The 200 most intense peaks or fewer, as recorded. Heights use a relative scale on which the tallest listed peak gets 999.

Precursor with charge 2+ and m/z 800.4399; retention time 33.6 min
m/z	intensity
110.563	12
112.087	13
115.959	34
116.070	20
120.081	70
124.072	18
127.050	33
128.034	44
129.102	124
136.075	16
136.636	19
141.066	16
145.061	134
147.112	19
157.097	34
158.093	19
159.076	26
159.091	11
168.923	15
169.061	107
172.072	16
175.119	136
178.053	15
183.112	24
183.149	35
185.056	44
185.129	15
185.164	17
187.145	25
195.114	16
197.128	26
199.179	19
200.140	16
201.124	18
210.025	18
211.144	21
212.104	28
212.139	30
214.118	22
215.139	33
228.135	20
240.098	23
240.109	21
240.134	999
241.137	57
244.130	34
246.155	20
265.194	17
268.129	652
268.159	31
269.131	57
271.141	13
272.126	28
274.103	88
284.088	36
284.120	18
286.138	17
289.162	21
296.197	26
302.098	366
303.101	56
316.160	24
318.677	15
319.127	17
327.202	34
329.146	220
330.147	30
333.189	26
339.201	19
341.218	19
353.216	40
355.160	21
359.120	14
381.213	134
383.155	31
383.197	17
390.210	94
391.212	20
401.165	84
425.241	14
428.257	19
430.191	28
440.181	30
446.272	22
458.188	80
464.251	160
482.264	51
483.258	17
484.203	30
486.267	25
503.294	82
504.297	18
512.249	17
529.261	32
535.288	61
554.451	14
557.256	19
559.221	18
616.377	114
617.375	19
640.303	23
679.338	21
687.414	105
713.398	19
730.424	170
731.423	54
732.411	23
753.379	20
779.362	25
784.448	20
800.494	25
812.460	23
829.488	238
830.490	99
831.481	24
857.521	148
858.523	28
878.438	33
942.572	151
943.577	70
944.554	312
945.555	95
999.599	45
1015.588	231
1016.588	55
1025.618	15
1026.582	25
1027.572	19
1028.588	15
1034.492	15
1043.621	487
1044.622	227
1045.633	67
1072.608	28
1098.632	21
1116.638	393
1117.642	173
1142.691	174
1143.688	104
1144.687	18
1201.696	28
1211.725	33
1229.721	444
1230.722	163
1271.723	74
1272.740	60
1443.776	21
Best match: GVD[+57.0215]EVTIVNILTNR, likely, 70%; else [+57.0215]-GVDEVTIVNILTNR, unlikely, 20%
From protein: Annexin A2 (Anxa2, P07356) | Protein's organism: Mus musculus
Interpreted peaks, taking the likeliest candidate: y9 at 1043.621; y7 at 829.488; y9 isotope at 1044.622; b3 at 329.146; y10 at 1142.691; y6 at 730.424; y8 at 942.572; y1 at 175.119; a2 at 129.102; y5 at 616.377; y10 isotope at 1143.688; y7 isotope at 830.490; y3 at 390.210; int(VD[+57.0215]E) at 401.165; y4 at 503.294; b4 at 458.188; y11 at 1271.723; y8 isotope at 943.577; y9 2nd isotope at 1045.633; y6 isotope at 731.423; b2 at 157.097; int(IVN) at 327.202; a5 at 529.261; int(VD[+57.0215]E-H2O) at 383.155; b3 isotope at 330.147; b4-H2O at 440.181; a4 at 430.191; y4-NH3 at 486.267; y7-NH3 at 812.460; y12 at 1443.776; y2 at 289.162; y3 isotope at 391.212; b7-H2O at 753.379; y5 isotope at 617.375; b5 at 557.256; y6-NH3 at 713.398; int(NIL) at 341.218; y1-NH3 at 158.093; y10 2nd isotope at 1144.687; y4 isotope at 504.297; y9-H2O at 1025.618; immonium R-NH3 at 112.087

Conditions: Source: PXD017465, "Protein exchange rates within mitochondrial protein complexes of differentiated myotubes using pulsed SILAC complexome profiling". The sample originates from Mus musculus. Recorded for this sample: strain: C2C12; material: differentiated myotubes, mitochondrial fraction; treatment: pulsed SILAC heavy arginine and lysine; time: 7 hours labelling. The digestion used trypsin. The measurements used Q Exactive as the mass spectrometer and HCD for fragmentation.